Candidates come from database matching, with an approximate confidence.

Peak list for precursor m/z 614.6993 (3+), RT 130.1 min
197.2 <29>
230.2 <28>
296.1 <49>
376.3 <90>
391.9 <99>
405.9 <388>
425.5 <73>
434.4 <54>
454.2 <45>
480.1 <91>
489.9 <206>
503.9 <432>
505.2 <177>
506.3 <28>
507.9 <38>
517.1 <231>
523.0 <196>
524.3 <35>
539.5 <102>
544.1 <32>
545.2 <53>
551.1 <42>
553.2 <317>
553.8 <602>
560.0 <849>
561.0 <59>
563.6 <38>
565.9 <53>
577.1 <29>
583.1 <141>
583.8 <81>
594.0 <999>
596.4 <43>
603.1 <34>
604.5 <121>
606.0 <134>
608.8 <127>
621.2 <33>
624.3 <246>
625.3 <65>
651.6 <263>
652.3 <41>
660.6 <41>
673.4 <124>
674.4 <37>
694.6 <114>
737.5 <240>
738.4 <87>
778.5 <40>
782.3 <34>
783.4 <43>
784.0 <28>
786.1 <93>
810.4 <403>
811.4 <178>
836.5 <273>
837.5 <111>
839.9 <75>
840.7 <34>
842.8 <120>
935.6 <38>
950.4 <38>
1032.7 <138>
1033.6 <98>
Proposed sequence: [+229.1629]-VSQEHPVVLTK[+229.1629]F, firm
PTMs: a TMT 6/10/11-plex tag on the N-terminus and a TMT 6/10/11-plex tag on K11
Calculated monoisotopic mass: 1841.0817 Da
Error: -3.0 ppm
Intensity explained: 53%
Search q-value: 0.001
Source protein: Carbamoyl-phosphate synthase [ammonia], mitochondrial (Cps1, P07756)
Position in protein: 1158-1169
Taxon: Rattus norvegicus
Precursor neutral mass: 1841.076 Da
Order not shown by the fragments: V1-E4
Peak identities:
405.9 → b5++
454.2 → b6++
503.9 → b7++
505.2 → y2-H2O+ or y11+++
517.1 → y7++
553.2 → b8++
560.0 → b11+++
608.8 → precursor-H2O+++
624.3 → y3+
625.3 → y3+ isotope
651.6 → b10-H2O++
660.6 → b10++
673.4 → b4+
674.4 → b4+ isotope
737.5 → y4+
738.4 → y4+ isotope
810.4 → b5+
811.4 → b5+ isotope
836.5 → y5+
837.5 → y5+ isotope
935.6 → y6+
1032.7 → y7+
1033.6 → y7+ isotope

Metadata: Origin (species): Rattus norvegicus. Experimental condition: strain: Han Wistar (RjHan:WI); time: 12 weeks on diet; diet: CDAA and CSAA animals mixed in one TMT plex. Enzyme: trypsin. Fragmentation by CID; spectra measured on Orbitrap Fusion Lumos. Fragments were measured at unit resolution, so match them within 0.5 m/z.